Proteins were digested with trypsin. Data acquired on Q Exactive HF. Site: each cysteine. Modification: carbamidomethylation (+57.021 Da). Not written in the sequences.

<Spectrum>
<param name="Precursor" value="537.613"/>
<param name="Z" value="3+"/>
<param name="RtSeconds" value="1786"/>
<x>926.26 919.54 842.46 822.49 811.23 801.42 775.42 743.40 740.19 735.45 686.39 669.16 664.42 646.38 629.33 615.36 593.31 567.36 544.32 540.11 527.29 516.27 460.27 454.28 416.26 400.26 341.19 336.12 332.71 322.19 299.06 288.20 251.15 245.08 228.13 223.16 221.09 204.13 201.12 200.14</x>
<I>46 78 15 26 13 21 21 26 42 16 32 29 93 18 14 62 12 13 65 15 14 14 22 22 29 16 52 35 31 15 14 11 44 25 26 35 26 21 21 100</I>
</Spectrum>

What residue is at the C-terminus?
K, that is, lysine.

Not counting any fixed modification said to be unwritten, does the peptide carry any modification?
No, none to report.

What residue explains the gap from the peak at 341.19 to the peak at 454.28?
Observed difference: 113.09. Matching residue: leucine or isoleucine (L/I). Residue mass: 113.08.

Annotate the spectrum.
200.14 -> a2; 204.13 -> y2; 221.09 -> internal-GY; 223.16 -> internal-LH-CO; 228.13 -> b2; 245.08 -> internal-DE; 251.15 -> internal-LH; 332.71 -> y6^2+; 336.12 -> internal-GYD; 341.19 -> y3; 454.28 -> y4; 460.27 -> y9^2+; 567.36 -> y5; 664.42 -> y6; 735.45 -> y7; 822.49 -> y8; 919.54 -> y9

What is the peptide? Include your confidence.
NLGYDEPSAPLLHGK
Conf.: 99%

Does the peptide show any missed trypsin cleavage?
No, none.

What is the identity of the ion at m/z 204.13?
That's y2 at m/z 204.13, in other words the last 2 residues (GK), charge 1+.